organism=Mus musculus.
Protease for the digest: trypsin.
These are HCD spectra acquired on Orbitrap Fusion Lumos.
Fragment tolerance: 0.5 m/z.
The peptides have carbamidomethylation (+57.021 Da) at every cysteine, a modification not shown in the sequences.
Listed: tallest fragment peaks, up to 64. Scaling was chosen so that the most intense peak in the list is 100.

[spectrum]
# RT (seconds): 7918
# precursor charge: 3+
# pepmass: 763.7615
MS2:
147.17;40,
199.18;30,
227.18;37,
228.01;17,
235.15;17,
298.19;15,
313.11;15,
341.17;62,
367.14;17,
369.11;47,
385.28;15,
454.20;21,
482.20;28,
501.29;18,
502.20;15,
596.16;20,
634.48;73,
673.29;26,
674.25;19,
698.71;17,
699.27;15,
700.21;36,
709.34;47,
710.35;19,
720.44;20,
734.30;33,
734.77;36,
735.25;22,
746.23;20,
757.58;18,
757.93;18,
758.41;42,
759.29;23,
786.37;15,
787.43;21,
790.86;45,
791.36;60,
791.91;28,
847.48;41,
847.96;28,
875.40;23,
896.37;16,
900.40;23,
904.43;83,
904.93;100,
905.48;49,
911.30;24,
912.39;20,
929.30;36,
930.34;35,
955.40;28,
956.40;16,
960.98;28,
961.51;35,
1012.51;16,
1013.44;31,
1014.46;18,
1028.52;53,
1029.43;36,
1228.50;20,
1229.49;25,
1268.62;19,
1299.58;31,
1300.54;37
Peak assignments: 904.93 = y17++; 634.48 = y12++; 791.36 = y15++; 709.34 = b7+; 369.11 = b4+; 847.48 = y16++; 147.17 = y1+; 734.77 = y14++; 961.51 = y18++; 482.20 = b5+; 955.40 = y9+; 875.40 = b9-H2O+; 454.20 = a5+; 596.16 = b6+; 710.35 = b7+ 13C; 757.93 = parent-H2O+++; 698.71 = y13++; 956.40 = y9+ 13C
Putative peptide: (pyro)-QGSLLNLLAEPSKPVGHASIFK [0.90]
PTMs: cyclisation to pyroglutamate on the N-terminus | Chemical formula: C105H169N27O30 | Monoisotopic mass: 2288.2529 Da | Precursor mass error: +4.3 ppm | Share of listed intensity explained: 35% | Bond coverage: 9 of 21 | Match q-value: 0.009 | Source protein: SWI/SNF-related matrix-associated actin-dependent regulator of chromatin subfamily A-like protein 1 (Smarcal1, Q8BJL0)